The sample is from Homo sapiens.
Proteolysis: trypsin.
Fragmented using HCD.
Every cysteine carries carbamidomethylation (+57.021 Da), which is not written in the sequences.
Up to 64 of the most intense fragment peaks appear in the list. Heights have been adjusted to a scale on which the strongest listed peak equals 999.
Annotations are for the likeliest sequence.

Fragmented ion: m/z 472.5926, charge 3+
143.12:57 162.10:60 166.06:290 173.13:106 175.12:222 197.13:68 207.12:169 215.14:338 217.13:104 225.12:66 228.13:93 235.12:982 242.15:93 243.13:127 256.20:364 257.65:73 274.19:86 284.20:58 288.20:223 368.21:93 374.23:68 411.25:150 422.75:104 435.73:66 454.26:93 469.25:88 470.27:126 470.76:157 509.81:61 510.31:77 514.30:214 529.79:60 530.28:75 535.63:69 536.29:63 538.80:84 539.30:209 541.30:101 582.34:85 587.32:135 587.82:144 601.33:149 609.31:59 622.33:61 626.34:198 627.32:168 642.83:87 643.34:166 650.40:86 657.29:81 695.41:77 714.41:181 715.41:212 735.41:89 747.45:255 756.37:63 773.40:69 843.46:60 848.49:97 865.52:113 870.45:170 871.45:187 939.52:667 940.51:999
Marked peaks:
175.12,y1+ +R
288.20,y2+ +I
514.30,y4+ +PE
257.65,y4++
601.33,y5+ +S
714.41,y6+ +L
939.52,y8+ +PQ
470.27,y8++
538.80,y9++ +H
587.32,y10++ +P
243.13,b2+ +LQ[Deamidated]
529.79,y9-H2O++
530.28,y9-NH3++
642.83,y11-H2O++
225.12,b2-H2O+
215.14,a2+
587.82,y10++ iso1
Likeliest peptide: LQ[Deamidated]PHPQLSPEIR
Confidence in the match: about even
Next best: LQPHPQ[Deamidated]LSPEIR, about even
Species: Homo sapiens
Measured neutral mass: 1414.756 Da